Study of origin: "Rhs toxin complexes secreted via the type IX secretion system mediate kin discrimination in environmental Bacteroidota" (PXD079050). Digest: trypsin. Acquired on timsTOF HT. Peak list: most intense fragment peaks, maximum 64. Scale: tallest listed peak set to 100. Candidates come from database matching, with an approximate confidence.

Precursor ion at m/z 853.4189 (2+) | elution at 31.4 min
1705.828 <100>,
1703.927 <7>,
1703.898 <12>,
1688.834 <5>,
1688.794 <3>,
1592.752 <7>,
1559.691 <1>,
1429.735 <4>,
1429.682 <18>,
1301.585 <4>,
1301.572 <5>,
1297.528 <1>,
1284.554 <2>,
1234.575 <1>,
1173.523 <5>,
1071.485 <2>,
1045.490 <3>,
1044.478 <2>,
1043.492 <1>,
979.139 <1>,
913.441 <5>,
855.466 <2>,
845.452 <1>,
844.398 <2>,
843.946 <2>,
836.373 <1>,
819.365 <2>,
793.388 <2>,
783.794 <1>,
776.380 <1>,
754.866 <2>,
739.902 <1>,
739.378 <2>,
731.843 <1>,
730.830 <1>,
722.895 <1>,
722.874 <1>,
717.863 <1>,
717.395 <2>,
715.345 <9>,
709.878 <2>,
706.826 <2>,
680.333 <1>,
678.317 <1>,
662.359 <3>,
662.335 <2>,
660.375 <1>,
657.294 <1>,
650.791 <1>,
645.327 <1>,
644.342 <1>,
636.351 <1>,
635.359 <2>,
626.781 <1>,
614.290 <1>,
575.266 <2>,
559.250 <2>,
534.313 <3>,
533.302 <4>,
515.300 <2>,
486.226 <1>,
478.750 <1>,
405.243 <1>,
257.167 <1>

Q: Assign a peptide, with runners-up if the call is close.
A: LYKQEMYDQNFVK
Estimated confidence: secure, 99%
Also possible: none found

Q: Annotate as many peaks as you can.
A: 405.243 b3 | 515.300 b4-H2O | 533.302 b4 | 635.359 y5 | 644.342 b5-H2O | 645.327 b5-NH3 | 657.294 b10²⁺ | 662.359 b5 | 706.826 y11-NH3²⁺ | 715.345 y11²⁺ | 730.830 b11²⁺ | 776.380 b6-NH3 | 793.388 b6 | 844.398 prec-H2O²⁺ | 913.441 y7 | 1043.492 a8 | 1044.478 y8 | 1071.485 b8 | 1173.523 y9 | 1284.554 y10-NH3 | 1301.585 y10 | 1429.682 y11 | 1559.691 b12 | 1592.752 y12 | 1705.828 prec

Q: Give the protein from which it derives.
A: RHS repeat protein (D1631_08405, A0A3M7TEC9), residues 705 to 717; it is shared, with other genes numbering 1.

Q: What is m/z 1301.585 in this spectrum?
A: m/z 1301.585 is y10: the last 10 residues (QEMYDQNFVK), charge 1+.